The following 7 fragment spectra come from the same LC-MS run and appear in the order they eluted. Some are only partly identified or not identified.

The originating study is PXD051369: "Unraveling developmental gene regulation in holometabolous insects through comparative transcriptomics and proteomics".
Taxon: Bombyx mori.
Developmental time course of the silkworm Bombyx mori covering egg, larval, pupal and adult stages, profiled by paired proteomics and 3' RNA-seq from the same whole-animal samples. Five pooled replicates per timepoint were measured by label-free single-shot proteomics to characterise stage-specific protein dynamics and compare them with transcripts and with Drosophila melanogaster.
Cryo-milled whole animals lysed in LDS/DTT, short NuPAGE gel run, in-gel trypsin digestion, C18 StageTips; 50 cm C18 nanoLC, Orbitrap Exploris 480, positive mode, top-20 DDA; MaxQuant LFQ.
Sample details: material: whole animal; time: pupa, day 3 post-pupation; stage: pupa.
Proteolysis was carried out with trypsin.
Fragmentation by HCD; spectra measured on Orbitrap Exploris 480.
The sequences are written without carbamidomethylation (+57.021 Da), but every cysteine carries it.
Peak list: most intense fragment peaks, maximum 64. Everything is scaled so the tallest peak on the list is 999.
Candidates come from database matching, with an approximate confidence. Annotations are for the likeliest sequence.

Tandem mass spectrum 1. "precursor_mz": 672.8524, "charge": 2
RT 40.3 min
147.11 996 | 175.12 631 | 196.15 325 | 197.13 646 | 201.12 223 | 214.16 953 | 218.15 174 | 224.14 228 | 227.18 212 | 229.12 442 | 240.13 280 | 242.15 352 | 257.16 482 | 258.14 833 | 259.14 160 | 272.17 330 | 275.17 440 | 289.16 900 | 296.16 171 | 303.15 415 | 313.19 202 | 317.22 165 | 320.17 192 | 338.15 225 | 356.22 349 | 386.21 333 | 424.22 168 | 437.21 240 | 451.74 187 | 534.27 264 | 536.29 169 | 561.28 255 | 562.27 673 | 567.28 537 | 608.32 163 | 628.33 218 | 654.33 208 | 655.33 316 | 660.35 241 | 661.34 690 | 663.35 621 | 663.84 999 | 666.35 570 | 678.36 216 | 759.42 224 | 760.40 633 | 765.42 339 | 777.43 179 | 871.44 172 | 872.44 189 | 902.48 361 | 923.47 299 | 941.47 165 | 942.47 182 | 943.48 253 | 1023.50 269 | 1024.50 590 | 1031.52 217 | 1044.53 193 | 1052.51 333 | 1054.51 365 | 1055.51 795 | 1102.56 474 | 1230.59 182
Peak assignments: 147.11: y1 +K, 275.17: y2 +Q, 567.28: y4 +YE, 666.35: y5 +V, 765.42: y6 +V, 902.48: y7 +H, 451.74: y7 2+, 1031.52: y8 +E, 1102.56: y9 +A, 608.32: y10 2+ +L, 242.15: b2 +QL, 313.19: b3 +A, 678.36: b6 +EHV, 777.43: b7 +V, 257.16: y2-H2O, 258.14: y2-NH3, 386.21: y3-H2O, 224.14: b2-H2O, 296.16: b3-NH3, 424.22: b4-H2O, 561.28: b5-H2O, 562.27: b5-NH3, 660.35: b6-H2O, 661.34: b6-NH3, 759.42: b7-H2O, 760.40: b7-NH3, 923.47: b8-NH3, 1052.51: b9-NH3, 214.16: a2, 663.35: parent-H2O 2+, 663.84: parent-NH3 2+, 338.15: internal AEH, 437.21: internal AEHV
First choice: QLAEHVVYEQK selected as M+1
Chance of being right: 99%

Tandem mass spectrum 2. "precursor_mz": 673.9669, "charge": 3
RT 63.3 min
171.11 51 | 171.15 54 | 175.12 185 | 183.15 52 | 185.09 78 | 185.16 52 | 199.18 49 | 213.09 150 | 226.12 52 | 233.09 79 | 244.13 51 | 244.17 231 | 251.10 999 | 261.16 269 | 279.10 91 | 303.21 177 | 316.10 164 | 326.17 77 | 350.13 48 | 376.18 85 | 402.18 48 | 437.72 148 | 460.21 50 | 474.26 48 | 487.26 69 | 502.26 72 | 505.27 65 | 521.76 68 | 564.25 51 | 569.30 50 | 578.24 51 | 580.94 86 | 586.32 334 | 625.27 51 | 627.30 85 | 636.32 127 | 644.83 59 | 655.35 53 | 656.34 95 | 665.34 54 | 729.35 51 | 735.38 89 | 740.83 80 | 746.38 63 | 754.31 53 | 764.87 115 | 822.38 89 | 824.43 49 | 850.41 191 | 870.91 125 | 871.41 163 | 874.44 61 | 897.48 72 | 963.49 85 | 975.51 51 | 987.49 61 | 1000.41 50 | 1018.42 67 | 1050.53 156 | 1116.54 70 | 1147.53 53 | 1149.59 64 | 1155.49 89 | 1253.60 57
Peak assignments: 261.16: y2 +NK, 376.18: y3 +D, 586.32: y5 +PL, 824.43: y7 +TH, 987.49: y8 +Y, 1116.54: y9 +E, 1253.60: y10 +H, 627.30: y10 2+, 729.35: y12 2+ +GF, 764.87: y13 2+ +A, 822.38: y14 2+ +D, 870.91: y15 2+ +P, 580.94: y15 3+, 279.10: b2 +DY, 244.13: y2-NH3, 569.30: y5-NH3, 251.10: a2, 326.17: internal PLD, 625.27: internal PDAGFH, 871.41: y15 2+ isotope
First choice: DYPDAGFHEYTHPLDNK selected as M+1
Chance of being right: 99%

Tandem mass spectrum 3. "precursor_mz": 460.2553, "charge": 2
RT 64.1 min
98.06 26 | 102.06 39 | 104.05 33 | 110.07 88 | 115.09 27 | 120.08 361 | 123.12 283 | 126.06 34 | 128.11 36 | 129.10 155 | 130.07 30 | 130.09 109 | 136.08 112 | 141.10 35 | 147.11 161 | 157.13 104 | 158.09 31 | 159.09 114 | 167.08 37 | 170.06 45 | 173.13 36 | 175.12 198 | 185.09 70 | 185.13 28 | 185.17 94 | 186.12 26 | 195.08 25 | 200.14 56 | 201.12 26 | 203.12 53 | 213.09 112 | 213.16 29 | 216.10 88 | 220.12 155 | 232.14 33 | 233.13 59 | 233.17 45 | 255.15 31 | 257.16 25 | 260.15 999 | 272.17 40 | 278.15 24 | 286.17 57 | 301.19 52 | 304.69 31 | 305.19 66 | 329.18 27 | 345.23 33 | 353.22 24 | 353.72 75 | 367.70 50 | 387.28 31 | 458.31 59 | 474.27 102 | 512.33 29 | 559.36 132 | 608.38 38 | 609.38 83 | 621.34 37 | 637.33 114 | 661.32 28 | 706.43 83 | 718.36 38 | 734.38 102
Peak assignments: 175.12: y1 +R, 232.14: y2 +G, 345.23: y3 +L, 474.27: y4 +E, 637.33: y5 +Y, 734.38: y6 +P, 367.70: y6 2+, 185.13: b2 +AL, 158.09: y1-NH3, 157.13: a2, 102.06: imm E, 136.08: imm Y
First choice: ALPYELGR selected as M+1
Chance of being right: 90%

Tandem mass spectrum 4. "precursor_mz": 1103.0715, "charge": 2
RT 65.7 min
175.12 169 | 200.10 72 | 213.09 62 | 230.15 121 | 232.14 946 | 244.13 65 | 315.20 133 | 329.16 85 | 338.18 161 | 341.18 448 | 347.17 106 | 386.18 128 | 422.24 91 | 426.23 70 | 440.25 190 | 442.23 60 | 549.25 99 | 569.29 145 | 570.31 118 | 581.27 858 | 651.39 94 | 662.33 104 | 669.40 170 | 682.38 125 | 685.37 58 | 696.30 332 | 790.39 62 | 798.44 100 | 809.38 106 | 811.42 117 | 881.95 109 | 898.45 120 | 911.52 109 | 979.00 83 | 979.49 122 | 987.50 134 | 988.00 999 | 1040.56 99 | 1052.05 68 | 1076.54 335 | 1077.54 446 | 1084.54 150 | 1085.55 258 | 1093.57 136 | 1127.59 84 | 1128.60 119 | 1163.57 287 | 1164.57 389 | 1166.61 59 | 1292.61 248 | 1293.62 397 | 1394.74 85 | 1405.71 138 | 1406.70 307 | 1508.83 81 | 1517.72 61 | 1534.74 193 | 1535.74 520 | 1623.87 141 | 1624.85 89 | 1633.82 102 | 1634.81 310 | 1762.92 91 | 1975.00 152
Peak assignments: 175.12: y1 +R, 338.18: y2 +Y, 581.27: y5 +GGE, 696.30: y6 +N(deam), 809.38: y7 +L, 979.49: y9 +GI, 1076.54: y10 +P, 1163.57: y11 +S, 1292.61: y12 +E, 1405.71: y13 +I, 1534.74: y14 +E, 1633.82: y15 +V, 987.50: y18 2+ +PDK, 230.15: b2 +TK, 442.23: b4 +PD, 669.40: b6 +KV, 798.44: b7 +E, 911.52: b8 +I, 1040.56: b9 +E, 1127.59: b10 +S, 1394.74: b13 +PGI, 1517.72: y14-NH3, 979.00: y18-NH3 2+, 651.39: b6-H2O, 1093.57: parent-NH3 2+, 341.18: internal KPD, 440.25: internal PDKV, 569.29: internal PDKVE, 682.38: internal PDKVEI, 988.00: y18 2+ isotope, 1077.54: y10 isotope, 1128.60: b10 isotope, 1164.57: y11 isotope, 1293.62: y12 isotope, 1406.70: y13 isotope, 1535.74: y14 isotope, 1634.81: y15 isotope
First choice: TKPDKVEIESPGILN(deam)GGEYR selected as M+2
Chance of being right: 90%

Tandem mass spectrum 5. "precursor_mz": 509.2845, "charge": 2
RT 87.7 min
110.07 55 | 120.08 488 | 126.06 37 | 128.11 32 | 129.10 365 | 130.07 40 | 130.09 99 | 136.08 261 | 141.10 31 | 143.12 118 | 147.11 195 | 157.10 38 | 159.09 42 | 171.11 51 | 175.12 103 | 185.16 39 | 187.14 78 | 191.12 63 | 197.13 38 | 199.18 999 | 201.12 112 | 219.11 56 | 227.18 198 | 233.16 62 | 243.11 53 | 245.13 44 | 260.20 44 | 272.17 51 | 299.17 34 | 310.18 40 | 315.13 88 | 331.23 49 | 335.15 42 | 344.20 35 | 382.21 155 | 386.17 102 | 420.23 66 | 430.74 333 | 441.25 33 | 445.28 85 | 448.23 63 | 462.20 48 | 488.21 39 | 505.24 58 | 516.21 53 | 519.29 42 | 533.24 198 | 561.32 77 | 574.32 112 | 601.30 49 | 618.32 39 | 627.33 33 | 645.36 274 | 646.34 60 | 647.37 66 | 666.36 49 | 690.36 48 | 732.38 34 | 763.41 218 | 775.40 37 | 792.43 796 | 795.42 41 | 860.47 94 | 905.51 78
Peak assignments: 147.11: y1 +K, 420.23: y3 +WS, 519.29: y4 +V, 666.36: y5 +F, 763.41: y6 +P, 382.21: y6 2+, 860.47: y7 +P, 430.74: y7 2+, 157.10: b2 +GV, 130.09: y1-NH3, 129.10: a2, 344.20: internal PFV, 441.25: internal VPPF, 627.33: internal PPFVW, 120.08: imm F, 159.09: imm W
First choice: GVPPFVWSK selected as M+1
Chance of being right: 99%

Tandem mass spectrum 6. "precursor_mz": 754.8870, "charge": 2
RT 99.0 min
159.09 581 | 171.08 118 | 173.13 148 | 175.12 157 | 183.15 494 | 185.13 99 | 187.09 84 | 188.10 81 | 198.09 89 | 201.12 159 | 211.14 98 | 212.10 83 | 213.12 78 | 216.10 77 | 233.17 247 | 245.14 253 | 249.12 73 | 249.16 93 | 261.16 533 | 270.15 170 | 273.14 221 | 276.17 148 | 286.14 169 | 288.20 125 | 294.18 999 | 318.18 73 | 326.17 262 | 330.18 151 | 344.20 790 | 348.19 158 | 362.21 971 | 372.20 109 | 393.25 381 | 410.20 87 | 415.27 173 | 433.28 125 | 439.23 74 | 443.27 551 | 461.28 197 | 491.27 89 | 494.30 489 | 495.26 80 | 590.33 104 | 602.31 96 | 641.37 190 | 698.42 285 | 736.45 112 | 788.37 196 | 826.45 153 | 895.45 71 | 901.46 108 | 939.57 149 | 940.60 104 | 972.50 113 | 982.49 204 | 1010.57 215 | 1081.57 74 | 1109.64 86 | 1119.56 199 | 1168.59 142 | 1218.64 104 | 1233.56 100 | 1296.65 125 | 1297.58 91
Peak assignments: 175.12: y1 +R, 288.20: y2 +L, 895.45: y7, 982.49: y8 +S, 1168.59: y10 +SV, 1296.65: y12 +GA, 213.12: b2 +(ac)-VA, 270.15: b3 +G, 439.23: y7-H2O 2+, 410.20: b5-H2O, 185.13: a2
First choice: (ac)-VAGASVSYLTDDLR
Chance of being right: 35%

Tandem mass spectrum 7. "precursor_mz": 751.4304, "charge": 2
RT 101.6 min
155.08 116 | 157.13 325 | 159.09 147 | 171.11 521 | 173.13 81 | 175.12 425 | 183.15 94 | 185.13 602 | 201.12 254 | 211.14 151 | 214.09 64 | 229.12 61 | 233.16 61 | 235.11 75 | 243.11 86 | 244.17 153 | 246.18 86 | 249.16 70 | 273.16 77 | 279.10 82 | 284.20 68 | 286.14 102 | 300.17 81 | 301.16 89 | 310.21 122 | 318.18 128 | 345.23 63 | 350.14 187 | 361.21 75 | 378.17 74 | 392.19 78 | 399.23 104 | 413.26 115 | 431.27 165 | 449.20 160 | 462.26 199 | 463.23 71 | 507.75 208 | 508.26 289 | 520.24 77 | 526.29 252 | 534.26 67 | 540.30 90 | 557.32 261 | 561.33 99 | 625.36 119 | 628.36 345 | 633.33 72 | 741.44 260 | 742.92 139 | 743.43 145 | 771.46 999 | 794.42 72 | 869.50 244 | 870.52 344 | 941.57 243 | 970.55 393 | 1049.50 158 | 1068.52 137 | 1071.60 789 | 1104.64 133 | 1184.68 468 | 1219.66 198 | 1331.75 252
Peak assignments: 175.12: y1 +R, 557.32: y4 +PVW, 628.36: y5 +A, 741.44: y6 +L, 869.50: y7 +Q, 970.55: y8 +T, 1071.60: y9 +T, 1184.68: y10 +I, 1331.75: y11 +F, 171.11: b1 +(ac)-K, 318.18: b2 +F, 431.27: b3 +I, 540.30: y4-NH3, 300.17: b2-H2O, 301.16: b2-NH3, 413.26: b3-H2O, 742.92: parent-NH3 2+, 157.13: internal LA-CO, 185.13: internal LA, 159.09: imm W, 743.43: parent-NH3 2+ isotope
First choice: (ac)-KFITTQLAPVWR
Chance of being right: 90%